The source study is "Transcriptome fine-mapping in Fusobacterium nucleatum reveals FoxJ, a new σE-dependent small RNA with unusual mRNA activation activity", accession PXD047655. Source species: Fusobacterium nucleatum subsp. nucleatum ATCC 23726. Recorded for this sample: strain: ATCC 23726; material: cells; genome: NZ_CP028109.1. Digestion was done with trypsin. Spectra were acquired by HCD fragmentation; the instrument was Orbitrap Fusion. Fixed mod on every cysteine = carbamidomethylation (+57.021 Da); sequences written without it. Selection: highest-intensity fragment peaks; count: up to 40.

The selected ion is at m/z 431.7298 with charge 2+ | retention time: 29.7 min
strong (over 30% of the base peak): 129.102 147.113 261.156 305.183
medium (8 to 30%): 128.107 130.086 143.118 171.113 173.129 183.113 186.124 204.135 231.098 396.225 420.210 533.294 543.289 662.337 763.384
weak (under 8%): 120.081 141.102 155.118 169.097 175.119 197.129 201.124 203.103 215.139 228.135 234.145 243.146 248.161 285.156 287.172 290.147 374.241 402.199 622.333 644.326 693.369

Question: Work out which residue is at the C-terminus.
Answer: Residue: lysine (K).

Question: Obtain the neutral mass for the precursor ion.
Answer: The calculation (m/z − 1.00728) × 2 returns 861.445 Da.

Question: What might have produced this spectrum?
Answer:
  VTEIDGTK | secure

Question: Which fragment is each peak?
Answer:
| m/z | ion |
|---|---|
| 129.102 | y1-H2O |
| 147.113 | y1 |
| 305.183 | y3 |
| 420.210 | y4 |
| 173.129 | a2 |
| 763.384 | y7 |
| 533.294 | y5 |
| 130.086 | y1-NH3 |
| 662.337 | y6 |
| 183.113 | b2-H2O |
| 248.161 | y2 |
| 201.124 | b2 |
| 644.326 | y6-H2O |
| 287.172 | y3-H2O |
| 402.199 | y4-H2O |

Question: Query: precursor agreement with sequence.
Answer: The theoretical m/z is 431.7295, which gives an error of +0.8 ppm.

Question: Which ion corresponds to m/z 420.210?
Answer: You are looking at y4 at m/z 420.210, which corresponds to the last 4 residues (DGTK), charge 1+.

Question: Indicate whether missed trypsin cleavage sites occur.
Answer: No site was missed.

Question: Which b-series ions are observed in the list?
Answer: b2.